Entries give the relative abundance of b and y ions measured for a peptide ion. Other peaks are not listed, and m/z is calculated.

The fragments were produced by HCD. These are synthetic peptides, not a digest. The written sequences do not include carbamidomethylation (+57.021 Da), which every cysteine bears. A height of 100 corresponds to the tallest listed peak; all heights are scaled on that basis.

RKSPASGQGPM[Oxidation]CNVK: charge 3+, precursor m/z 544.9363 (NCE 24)
147.113 = 11 y1
270.666 = 20 b5^2
314.182 = 8 b6^2
382.675 = 50 y6^2
406.722 = 72 b8^2
411.186 = 64 y7^2
435.233 = 50 b9^2
475.215 = 13 y8^2
503.726 = 10 y9^2
520.255 = 17 y4
540.325 = 16 b5
557.277 = 12 b11^2
627.357 = 16 b6
667.290 = 8 y5
684.379 = 23 b7
743.848 = 32 b14^2
764.343 = 61 y6
812.437 = 37 b8
821.364 = 100 y7
869.459 = 23 b9
1006.444 = 8 y9

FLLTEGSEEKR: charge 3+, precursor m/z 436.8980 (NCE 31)
175.119 = 22 y1
261.160 = 40 b2
303.214 = 19 y2
324.669 = 2 y5^2
353.180 = 24 y6^2
417.701 = 33 y7^2
468.225 = 100 y8^2
524.767 = 97 y9^2
561.299 = 8 y4
581.309 = 17 y10^2
648.331 = 13 y5
705.353 = 74 y6
834.395 = 66 y7
935.443 = 38 y8

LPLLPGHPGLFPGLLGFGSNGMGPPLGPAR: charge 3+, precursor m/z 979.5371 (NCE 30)
175.119 = 10 y1
211.144 = 44 b2
246.156 = 3 y2
324.228 = 70 b3
343.209 = 13 y3
354.214 = 25 y7^2
400.230 = 37 y4
437.312 = 31 b4
441.763 = 2 b9^2
498.305 = 5 b10^2
513.314 = 4 y5
571.840 = 11 b11^2
610.367 = 16 y6
648.877 = 51 b13^2
679.338 = 6 y14^2
705.419 = 45 b14^2
707.420 = 62 y7
707.848 = 8 y15^2
728.445 = 24 b7
761.961 = 11 b15^2
764.441 = 100 y8
790.472 = 22 b16^2
864.006 = 8 b17^2
882.520 = 4 b9
892.517 = 4 b18^2
895.482 = 23 y9
897.970 = 31 y19^2
952.503 = 52 y10
971.504 = 7 y20^2
995.604 = 13 b10
1021.565 = 11 b21^2
1066.546 = 26 y11
1105.083 = 15 y23^2
1115.596 = 3 b23^2
1142.672 = 46 b11
1153.578 = 30 y12
1210.600 = 64 y13
1250.650 = 42 y26^2
1296.746 = 10 b13
1307.192 = 10 y27^2
1357.668 = 23 y14
1363.734 = 7 y28^2
1409.830 = 18 b14
1414.690 = 70 y15
1522.914 = 18 b15
1527.774 = 19 y16
1697.879 = 3 y18
1727.004 = 4 b17
1784.026 = 4 b18
1794.932 = 6 y19

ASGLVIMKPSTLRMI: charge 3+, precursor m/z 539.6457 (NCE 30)
132.102 = 9 y1
159.076 = 19 b2
216.098 = 9 b3
329.182 = 15 b4
409.234 = 8 y7^2
428.250 = 7 b5
473.281 = 20 y8^2
538.801 = 15 y9^2
595.343 = 54 y10^2
633.375 = 3 y5
644.878 = 72 y11^2
701.420 = 9 y12^2
720.407 = 6 y6
729.930 = 52 y13^2
773.446 = 27 y14^2
817.460 = 100 y7
945.555 = 12 y8
1076.595 = 15 y9
1189.680 = 4 y10

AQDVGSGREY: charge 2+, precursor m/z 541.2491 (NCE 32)
182.081 = 35 y1
200.103 = 51 b2
311.124 = 1 y2
315.130 = 42 b3
386.191 = 7 b8^2
441.701 = 9 y8^2
450.712 = 10 b9^2
467.225 = 2 y3
524.246 = 12 y4
611.278 = 15 y5
668.300 = 90 y6
767.368 = 39 y7
882.395 = 100 y8
900.417 = 9 b9

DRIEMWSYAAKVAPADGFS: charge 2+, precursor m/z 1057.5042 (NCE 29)
253.118 = 4 y2
514.262 = 5 b4
593.257 = 100 y6
645.302 = 6 b5
664.294 = 44 y7
725.861 = 18 b12^2
761.380 = 24 b13^2
763.362 = 5 y8
809.906 = 5 b14^2
845.424 = 12 b15^2
891.457 = 14 y9
902.938 = 68 b16^2
918.414 = 6 b7
931.449 = 8 b17^2
962.494 = 9 y10
999.991 = 13 y18^2
1004.983 = 28 b18^2
1081.477 = 11 b8
1152.514 = 18 b9
1223.551 = 26 b10
1351.646 = 31 b11
1450.715 = 33 b12
1521.752 = 54 b13

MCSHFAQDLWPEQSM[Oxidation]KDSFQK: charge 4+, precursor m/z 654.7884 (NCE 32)
147.113 = 35 y1
255.140 = 4 y4^2
275.171 = 9 y2
292.078 = 5 b2
422.240 = 10 y3
431.670 = 5 b7^2
447.543 = 13 y11^3
489.184 = 27 b8^2
509.272 = 19 y4
516.169 = 16 b4
557.763 = 8 y9^2
622.285 = 17 y10^2
624.299 = 16 y5
663.238 = 17 b5
670.811 = 100 y11^2
687.292 = 5 b11^2
734.275 = 17 b6
752.394 = 14 y6
763.851 = 13 y12^2
977.360 = 54 b8
986.461 = 11 y8
1090.444 = 28 b9
1114.520 = 9 y9
1243.562 = 5 y10
1340.615 = 6 y11

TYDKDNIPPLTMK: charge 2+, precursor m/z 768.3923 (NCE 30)
147.113 = 13 y1
265.118 = 8 b2
278.153 = 11 y2
379.201 = 14 y3
380.145 = 5 b3
474.227 = 2 b8^2
492.285 = 1 y4
578.823 = 13 y10^2
589.338 = 14 y5
623.267 = 5 b5
636.337 = 7 y11^2
686.391 = 100 y6
737.310 = 9 b6
799.475 = 7 y7
850.394 = 27 b7
913.518 = 8 y8
947.447 = 4 b8
1028.544 = 15 y9
1156.639 = 4 y10
1157.584 = 6 b10
1258.631 = 3 b11
1271.666 = 5 y11

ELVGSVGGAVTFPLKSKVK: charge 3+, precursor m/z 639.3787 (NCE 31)
147.113 = 16 y1
243.134 = 100 b2
246.181 = 14 y2
342.202 = 9 b3
374.276 = 3 y3
399.224 = 3 b4
400.274 = 9 y7^2
461.308 = 13 y4
473.808 = 5 y8^2
486.256 = 1 b5
524.332 = 9 y9^2
573.866 = 11 y10^2
585.324 = 1 b6
589.403 = 6 y5
609.384 = 6 y11^2
637.895 = 17 y12^2
666.406 = 95 y13^2
702.487 = 2 y6
715.940 = 31 y14^2
759.456 = 20 y15^2
787.967 = 88 y16^2
799.540 = 43 y7
837.501 = 41 y17^2
946.608 = 16 y8
1047.656 = 32 y9
1146.724 = 12 y10
1217.762 = 3 y11
1274.783 = 4 y12
1331.805 = 10 y13